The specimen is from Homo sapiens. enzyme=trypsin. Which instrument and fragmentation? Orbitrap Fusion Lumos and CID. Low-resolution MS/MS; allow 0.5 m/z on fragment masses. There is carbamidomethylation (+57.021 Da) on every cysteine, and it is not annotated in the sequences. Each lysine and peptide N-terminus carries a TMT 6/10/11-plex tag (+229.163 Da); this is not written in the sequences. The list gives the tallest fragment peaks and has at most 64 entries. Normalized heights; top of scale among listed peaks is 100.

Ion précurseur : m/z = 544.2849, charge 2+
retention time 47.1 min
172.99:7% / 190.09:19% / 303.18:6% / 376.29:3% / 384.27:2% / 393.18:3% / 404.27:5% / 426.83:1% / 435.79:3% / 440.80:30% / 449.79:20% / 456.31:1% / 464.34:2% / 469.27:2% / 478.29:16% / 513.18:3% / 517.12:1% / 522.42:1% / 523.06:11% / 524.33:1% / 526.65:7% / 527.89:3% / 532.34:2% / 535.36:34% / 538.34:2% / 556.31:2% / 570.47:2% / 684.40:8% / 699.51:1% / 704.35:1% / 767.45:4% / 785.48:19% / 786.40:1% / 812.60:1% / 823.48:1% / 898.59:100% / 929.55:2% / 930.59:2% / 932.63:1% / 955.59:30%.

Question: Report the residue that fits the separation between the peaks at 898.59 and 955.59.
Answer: The residue mass of glycine (G) is 57.02, which matches the gap of 57.00.

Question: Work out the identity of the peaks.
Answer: 190.09 y2 | 303.18 y3 | 393.18 b1 | 404.27 y4 | 532.34 y5 | 535.36 prec-H2O(2+) | 538.34 b2-H2O | 684.40 b3 | 767.45 b4-H2O | 785.48 b4 | 786.40 b4 iso1 | 898.59 b5 | 955.59 b6

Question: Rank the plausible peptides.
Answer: YYQTIGN (confident, 99%)

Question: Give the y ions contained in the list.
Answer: y2, y3, y4 and y5.

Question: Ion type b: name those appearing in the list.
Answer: b1, b3, b4, b5 and b6.

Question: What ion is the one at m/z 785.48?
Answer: Ion: b4. m/z: 785.48. Corresponds to the first 4 residues (YYQT), charge 1+.